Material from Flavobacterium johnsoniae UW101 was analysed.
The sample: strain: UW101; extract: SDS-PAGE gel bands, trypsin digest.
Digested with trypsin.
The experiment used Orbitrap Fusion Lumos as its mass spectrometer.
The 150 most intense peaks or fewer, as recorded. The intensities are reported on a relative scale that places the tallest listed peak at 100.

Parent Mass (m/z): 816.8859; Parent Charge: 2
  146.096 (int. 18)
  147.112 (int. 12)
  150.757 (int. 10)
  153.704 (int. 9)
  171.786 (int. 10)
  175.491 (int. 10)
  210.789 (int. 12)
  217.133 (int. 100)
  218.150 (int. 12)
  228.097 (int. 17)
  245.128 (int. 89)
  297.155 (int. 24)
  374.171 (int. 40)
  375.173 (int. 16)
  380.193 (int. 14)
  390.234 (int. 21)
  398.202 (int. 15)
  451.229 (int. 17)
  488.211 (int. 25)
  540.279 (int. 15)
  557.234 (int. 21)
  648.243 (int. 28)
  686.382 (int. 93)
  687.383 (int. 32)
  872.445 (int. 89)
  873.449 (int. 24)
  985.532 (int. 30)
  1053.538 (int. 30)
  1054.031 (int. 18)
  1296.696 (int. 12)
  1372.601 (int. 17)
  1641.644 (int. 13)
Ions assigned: 146.096 a1, 147.112 y1, 217.133 a2, 218.150 y2, 245.128 b2, 297.155 int PAQ, 374.171 b3, 375.173 b3 13C, 390.234 y4, 398.202 int PAQT, 488.211 b4, 540.279 int PAQTAA, 648.243 b5, 686.382 y7, 687.383 y7 13C, 872.445 y9, 873.449 y9 13C, 985.532 y10
Proposed peptide: [Delta:H(2)C(2)]-FAENC[Carbamidomethyl]IGEPAQTAAK
Estimated confidence: 0.90
Mods: an acetaldehyde adduct on the N-terminus and carbamidomethylation on C5; Monoisotopic mass: 1631.7614 Da; Backbone bonds with an ion: 9 of 14; Species: Flavobacterium johnsoniae; Neutral mass: 1631.757 Da; Order not fixed by the main ion series: F1-A2, G7-E8, P9-Q11, T12-A13